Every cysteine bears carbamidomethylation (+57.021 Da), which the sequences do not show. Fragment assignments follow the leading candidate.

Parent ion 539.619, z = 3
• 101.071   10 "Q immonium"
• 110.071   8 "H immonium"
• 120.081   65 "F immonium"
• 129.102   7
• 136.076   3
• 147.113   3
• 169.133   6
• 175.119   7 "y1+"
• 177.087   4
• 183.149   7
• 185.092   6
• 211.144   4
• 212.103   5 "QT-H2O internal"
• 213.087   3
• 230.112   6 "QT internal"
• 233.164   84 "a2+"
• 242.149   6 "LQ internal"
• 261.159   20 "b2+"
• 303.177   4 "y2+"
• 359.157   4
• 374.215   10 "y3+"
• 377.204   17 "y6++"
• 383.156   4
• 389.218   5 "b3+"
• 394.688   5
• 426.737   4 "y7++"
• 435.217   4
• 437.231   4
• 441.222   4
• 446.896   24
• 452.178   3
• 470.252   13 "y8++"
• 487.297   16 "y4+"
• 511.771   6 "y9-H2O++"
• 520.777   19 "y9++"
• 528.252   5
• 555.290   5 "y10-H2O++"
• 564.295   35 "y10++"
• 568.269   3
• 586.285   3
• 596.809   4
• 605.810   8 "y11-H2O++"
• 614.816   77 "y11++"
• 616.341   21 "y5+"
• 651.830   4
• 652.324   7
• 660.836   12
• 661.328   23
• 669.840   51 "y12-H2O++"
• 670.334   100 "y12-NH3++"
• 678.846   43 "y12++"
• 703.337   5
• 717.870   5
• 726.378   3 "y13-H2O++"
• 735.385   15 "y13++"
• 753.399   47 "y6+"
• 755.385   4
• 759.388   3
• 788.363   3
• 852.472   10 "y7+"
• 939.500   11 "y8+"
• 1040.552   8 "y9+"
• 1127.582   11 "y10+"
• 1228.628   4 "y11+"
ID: FLQTSTSVHELAQR
Confidence: confident, 99%
PTMs: none
Elemental formula: C70H113N21O23
Calculated monoisotopic mass: 1615.8318 Da
Share of listed intensity explained: 81%
Backbone bonds with an ion: 13 of 13
Cleavage: one end was not made by the enzyme
Residues the ladder does not order: none

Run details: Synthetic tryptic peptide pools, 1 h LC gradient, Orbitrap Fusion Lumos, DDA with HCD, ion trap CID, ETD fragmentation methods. Sample details: run type: standard; material: synthetic tryptic peptide pool. Fragmentation was done with HCD. Source: synthetic peptides.